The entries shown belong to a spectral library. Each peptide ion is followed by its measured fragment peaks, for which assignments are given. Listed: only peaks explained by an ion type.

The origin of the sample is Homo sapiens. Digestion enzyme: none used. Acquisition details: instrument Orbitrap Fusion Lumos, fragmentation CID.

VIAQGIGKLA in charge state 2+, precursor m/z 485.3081
185.165	230	a2
203.139	211	y2
213.160	212	b2
356.229	92	GIGK internal
379.232	41	y8++
384.241	336	b8++
388.255	250	y4
412.254	83	b4
431.779	96	b9-H2O++
432.272	109	b9-NH3++
440.784	805	b9++
501.340	72	y5
558.360	238	y6
582.362	271	b6
639.383	107	b7
669.397	100	y7-NH3
757.456	725	y8
767.477	999	b8
880.560	117	b9
Probability correct: 99%

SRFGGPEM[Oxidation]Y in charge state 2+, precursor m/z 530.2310
182.081	98	y1
227.114	84	b2-NH3
244.140	91	b2
265.117	34	y2-CH4SO
329.116	191	y2
374.137	32	PEM[Oxidation] internal
391.209	80	b3
430.689	138	b8-H2O++
439.695	999	b8++
448.230	175	b4
498.231	256	precursor-CH4SO++
505.252	183	b5
555.211	110	y4
612.233	47	y5
669.254	35	y6
731.347	338	b7
816.324	265	y7
878.381	439	b8
Probability correct: 99%

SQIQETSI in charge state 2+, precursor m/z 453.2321
132.102	75	y1
201.123	65	y2-H2O
216.097	395	b2
219.134	640	y2
320.181	828	y3
329.181	326	b3
431.214	456	y4-H2O
577.284	249	y5
586.281	832	b5
669.321	83	b6-H2O
672.358	234	y6-H2O
687.329	808	b6
756.352	275	b7-H2O
774.360	999	b7
Probability correct: 95%

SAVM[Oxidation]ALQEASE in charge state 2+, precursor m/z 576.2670
235.092	207	y2
306.129	71	y3
405.180	46	b4
435.173	415	y4
458.205	66	b5-H2O
476.217	61	b5
545.220	403	y5-H2O
589.302	999	b6
676.313	74	y6
717.361	554	b7
747.348	66	y7
846.402	152	b8
894.384	181	y8
917.441	364	b9
1004.472	217	b10
Probability correct: 99%

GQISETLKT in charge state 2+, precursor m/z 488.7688
169.060	138	b2-NH3
186.087	546	b2
248.160	137	y2
299.171	352	b3
343.233	204	y3-H2O
429.239	313	b8++
462.291	47	y4
497.237	43	b5-H2O
515.246	185	b5
591.330	39	y5
660.358	288	y6-H2O
678.367	999	y6
711.366	198	b7-H2O
729.378	613	b7
773.443	294	y7-H2O
791.449	673	y7
857.471	537	b8
Probability correct: 99%